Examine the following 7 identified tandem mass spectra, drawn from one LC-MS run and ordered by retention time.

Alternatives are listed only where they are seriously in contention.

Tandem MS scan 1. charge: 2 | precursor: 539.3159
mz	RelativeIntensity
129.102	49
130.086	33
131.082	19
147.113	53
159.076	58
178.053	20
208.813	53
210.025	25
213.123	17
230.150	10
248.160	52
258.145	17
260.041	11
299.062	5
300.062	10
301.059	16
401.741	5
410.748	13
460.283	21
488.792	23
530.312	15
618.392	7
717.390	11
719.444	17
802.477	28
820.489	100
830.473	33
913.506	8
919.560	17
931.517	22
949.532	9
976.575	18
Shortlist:
1. TGVTTRTITK | 99%
Peak identities: y1-H2O 129.102 | y1-NH3 130.086 | a2 131.082 | y1 147.113 | b2 159.076 | a3 230.150 | y2 248.160 | b3 258.145 | y7-H2O^2+ 401.741 | y7^2+ 410.748 | y8^2+ 460.283 | y9^2+ 488.792 | precursor-H2O^2+ 530.312 | y5 618.392 | b7 717.390 | y6 719.444 | y7-H2O 802.477 | y7 820.489 | b8 830.473 | b9-H2O 913.506 | y8 919.560 | b9 931.517 | y9 976.575

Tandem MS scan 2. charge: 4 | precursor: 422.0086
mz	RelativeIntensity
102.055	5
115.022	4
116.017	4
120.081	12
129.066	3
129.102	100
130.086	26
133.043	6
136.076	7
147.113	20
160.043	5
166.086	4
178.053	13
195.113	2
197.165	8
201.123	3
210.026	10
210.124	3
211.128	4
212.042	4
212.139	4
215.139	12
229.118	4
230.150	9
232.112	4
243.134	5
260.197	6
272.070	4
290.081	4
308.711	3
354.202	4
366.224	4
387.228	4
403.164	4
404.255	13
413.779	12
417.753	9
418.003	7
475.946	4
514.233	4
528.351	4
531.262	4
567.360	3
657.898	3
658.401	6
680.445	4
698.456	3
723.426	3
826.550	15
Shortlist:
1. KIEC[+57.0215]VTKPVRTILK | 90%
Peak identities: immonium E 102.055 | y1-H2O 129.102 | y1-NH3 130.086 | immonium C(cam) 133.043 | y1 147.113 | y2 260.197 | b3-NH3 354.202 | int IEC[+57.0215] 403.164 | y7^2+ 413.779 | precursor-NH3^4+ 417.753 | precursor-NH3^4+ 13C 418.003 | b12^3+ 475.946 | b4-NH3 514.233 | y9^2+ 528.351 | b4 531.262 | int PVRTI 567.360 | y11^2+ 657.898 | int PVRTIL 680.445 | y7 826.550

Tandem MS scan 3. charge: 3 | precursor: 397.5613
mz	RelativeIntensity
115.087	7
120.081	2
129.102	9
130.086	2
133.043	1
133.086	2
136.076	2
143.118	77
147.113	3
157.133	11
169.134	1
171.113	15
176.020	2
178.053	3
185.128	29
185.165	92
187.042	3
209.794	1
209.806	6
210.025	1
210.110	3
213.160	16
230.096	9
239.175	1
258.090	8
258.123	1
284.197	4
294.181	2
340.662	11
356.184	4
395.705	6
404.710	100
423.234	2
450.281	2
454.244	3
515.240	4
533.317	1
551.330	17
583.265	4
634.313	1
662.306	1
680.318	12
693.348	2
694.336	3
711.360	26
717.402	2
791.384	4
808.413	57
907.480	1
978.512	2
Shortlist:
1. VIAVPC[+57.0215]TRFK | 99%
Peak identities: immonium F 120.081 | y1-H2O 129.102 | y1-NH3 130.086 | immonium C(cam) 133.043 | int AV-CO 143.118 | y1 147.113 | int IA-CO 157.133 | int AV 171.113 | int IA 185.128 | a2 185.165 | b2 213.160 | int PC[+57.0215]-CO 230.096 | int PC[+57.0215] 258.090 | b3 284.197 | y2 294.181 | y5^2+ 356.184 | y6-H2O^2+ 395.705 | y6^2+ 404.710 | y3 450.281 | y7^2+ 454.244 | int PC[+57.0215]TR 515.240 | y4-H2O 533.317 | y4 551.330 | int PC[+57.0215]TRF 662.306 | y5-H2O 693.348 | y5-NH3 694.336 | y5 711.360 | y6-NH3 791.384 | y6 808.413 | y7 907.480 | y8 978.512

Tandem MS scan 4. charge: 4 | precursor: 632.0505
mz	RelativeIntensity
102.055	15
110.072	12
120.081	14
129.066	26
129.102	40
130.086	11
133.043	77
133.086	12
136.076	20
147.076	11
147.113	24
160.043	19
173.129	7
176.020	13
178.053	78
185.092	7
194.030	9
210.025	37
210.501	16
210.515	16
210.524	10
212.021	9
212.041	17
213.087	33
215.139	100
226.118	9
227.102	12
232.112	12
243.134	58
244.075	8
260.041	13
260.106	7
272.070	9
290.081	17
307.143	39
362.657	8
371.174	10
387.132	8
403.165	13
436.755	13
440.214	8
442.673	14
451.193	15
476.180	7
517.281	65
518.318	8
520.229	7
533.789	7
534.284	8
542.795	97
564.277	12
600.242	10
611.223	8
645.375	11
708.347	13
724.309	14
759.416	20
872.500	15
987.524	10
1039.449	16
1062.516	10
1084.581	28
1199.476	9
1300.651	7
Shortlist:
1. IEC[+57.0215]PESHIC[+57.0215]VTDPDLNKPIC[+57.0215]K | 99%
Peak identities: immonium E 102.055 | immonium H 110.072 | y1-H2O 129.102 | y1-NH3 130.086 | immonium C(cam) 133.043 | y1 147.113 | int DP-CO 185.092 | int DP 213.087 | a2 215.139 | int PE 227.102 | int C[+57.0215]V-CO 232.112 | b2 243.134 | int C[+57.0215]V 260.106 | int EC[+57.0215]-H2O 272.070 | int EC[+57.0215] 290.081 | y2 307.143 | int PIC[+57.0215] 371.174 | int EC[+57.0215]P 387.132 | b3 403.165 | y7^2+ 436.755 | int PDLN 440.214 | int PESH 451.193 | int C[+57.0215]VTD 476.180 | y4 517.281 | y9-H2O^2+ 533.789 | y9-NH3^2+ 534.284 | y9^2+ 542.795 | int PESHI 564.277 | y5 645.375 | y18^3+ 708.347 | int PESHIC[+57.0215] 724.309 | y6 759.416 | y7 872.500 | y8 987.524 | y9 1084.581 | y11 1300.651

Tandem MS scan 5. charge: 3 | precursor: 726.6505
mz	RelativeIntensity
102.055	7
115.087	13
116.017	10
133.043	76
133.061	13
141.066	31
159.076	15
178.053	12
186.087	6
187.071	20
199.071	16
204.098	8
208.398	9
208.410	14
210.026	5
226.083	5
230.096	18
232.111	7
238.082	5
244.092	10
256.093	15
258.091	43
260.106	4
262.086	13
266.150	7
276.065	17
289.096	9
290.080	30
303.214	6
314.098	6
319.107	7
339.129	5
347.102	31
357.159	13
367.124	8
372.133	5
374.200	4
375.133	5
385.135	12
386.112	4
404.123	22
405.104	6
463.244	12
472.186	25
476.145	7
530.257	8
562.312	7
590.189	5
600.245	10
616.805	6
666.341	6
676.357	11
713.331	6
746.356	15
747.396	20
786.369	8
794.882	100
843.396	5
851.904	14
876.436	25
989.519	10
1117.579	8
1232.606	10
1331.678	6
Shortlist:
1. ADC[+57.0215]ENPC[+57.0215]VDQIEANVC[+57.0215]RK | 99%
Peak identities: immonium E 102.055 | immonium C(cam) 133.043 | a2 159.076 | b2 187.071 | y2 303.214 | a3 319.107 | b3 347.102 | int PC[+57.0215]V 357.159 | int NPC[+57.0215] 372.133 | y6^2+ 374.200 | int C[+57.0215]VD 375.133 | int C[+57.0215]EN-H2O 386.112 | int C[+57.0215]EN 404.123 | int DC[+57.0215]E 405.104 | y3 463.244 | int PC[+57.0215]VD 472.186 | b4 476.145 | y4 562.312 | b5 590.189 | int PC[+57.0215]VDQ 600.245 | y10^2+ 616.805 | y11^2+ 666.341 | y5 676.357 | int PC[+57.0215]VDQI 713.331 | y12^2+ 746.356 | y6 747.396 | y13-NH3^2+ 786.369 | y13^2+ 794.882 | y14-NH3^2+ 843.396 | y14^2+ 851.904 | y7 876.436 | y8 989.519 | y9 1117.579 | y10 1232.606 | y11 1331.678

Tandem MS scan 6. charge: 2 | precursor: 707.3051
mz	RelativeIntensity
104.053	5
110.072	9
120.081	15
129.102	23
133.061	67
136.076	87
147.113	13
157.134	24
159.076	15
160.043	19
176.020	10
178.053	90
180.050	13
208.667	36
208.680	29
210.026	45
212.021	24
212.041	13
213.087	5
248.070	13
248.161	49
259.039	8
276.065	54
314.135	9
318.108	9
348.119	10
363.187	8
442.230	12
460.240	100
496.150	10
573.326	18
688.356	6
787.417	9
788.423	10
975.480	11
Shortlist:
1. DC[+57.0215]YGMVDIPDTK | 99%
Peak identities: immonium M 104.053 | y1-H2O 129.102 | immonium Y 136.076 | y1 147.113 | int PD 213.087 | a2 248.070 | y2 248.161 | b2 276.065 | int PDT 314.135 | y3 363.187 | y4-H2O 442.230 | y4 460.240 | b4 496.150 | y5 573.326 | y6 688.356 | y7 787.417 | y9 975.480

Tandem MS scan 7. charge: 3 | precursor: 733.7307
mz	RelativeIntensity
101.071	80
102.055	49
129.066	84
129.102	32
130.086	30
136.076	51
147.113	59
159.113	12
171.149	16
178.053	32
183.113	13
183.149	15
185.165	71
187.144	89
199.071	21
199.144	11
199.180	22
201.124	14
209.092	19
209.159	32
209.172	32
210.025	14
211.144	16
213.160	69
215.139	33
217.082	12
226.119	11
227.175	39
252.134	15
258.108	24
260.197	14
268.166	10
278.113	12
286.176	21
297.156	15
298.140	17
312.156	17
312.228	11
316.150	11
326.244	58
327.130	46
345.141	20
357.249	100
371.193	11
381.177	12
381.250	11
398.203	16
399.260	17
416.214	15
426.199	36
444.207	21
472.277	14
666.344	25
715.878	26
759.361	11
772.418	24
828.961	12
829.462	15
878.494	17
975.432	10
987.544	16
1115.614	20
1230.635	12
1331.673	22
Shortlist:
1. GAESVVILVTDGASNSKVDPIK | 99%
Peak identities: a2 101.071 | immonium E 102.055 | b2 129.066 | y1-H2O 129.102 | y1-NH3 130.086 | y1 147.113 | int VV-CO 171.149 | int VT-H2O 183.113 | int PI-CO 183.149 | int VI-CO 185.165 | int ES-H2O 199.071 | int VV 199.144 | int IL-CO 199.180 | int VT 201.124 | int PI 211.144 | int VI 213.160 | int ES 217.082 | int IL 227.175 | b3 258.108 | y2 260.197 | y5^2+ 286.176 | int ESV-H2O 298.140 | int VDP 312.156 | int VVI 312.228 | int ESV 316.150 | int VIL 326.244 | b4-H2O 327.130 | b4 345.141 | y3 357.249 | int SVVI 399.260 | a5 416.214 | b5-H2O 426.199 | b5 444.207 | y4 472.277 | y13^2+ 666.344 | y14^2+ 715.878 | y15^2+ 772.418 | y16^2+ 828.961 | y16^2+ 13C 829.462 | y17^2+ 878.494 | y9 987.544 | y11 1115.614 | y12 1230.635 | y13 1331.673

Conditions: Organism: Macrostomum lignano. Footprint, tail tissue or PNA pull-down proteins reduced (DTT), alkylated (iodoacetamide), digested with trypsin, chymotrypsin, V8, LysC or LysN, ZipTip C18 cleanup; nano-HPLC C18 column coupled to Q Exactive. The enzyme used for digestion was trypsin. Setup: Q Exactive, HCD.